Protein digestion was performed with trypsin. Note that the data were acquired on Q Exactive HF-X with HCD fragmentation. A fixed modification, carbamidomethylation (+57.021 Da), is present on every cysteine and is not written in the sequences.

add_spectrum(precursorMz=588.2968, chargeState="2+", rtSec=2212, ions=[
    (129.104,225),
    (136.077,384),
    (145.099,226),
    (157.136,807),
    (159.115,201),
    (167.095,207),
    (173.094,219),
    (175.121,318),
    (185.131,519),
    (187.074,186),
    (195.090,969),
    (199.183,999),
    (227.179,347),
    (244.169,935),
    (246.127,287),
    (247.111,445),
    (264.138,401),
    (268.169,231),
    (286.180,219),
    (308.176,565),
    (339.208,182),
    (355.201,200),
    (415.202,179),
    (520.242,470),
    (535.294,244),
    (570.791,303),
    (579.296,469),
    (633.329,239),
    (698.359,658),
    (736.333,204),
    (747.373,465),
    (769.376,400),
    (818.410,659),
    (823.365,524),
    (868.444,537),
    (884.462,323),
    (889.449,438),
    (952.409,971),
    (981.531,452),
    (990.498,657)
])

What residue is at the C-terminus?
K, lysine.

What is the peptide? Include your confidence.
- QYSVYYQPK, confident

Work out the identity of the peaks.
244.169  y2
535.294  y4
698.359  y5
884.462  y7
355.201  y3-17
264.138  a2
579.296  precursor-18^2+
136.077  immonium Y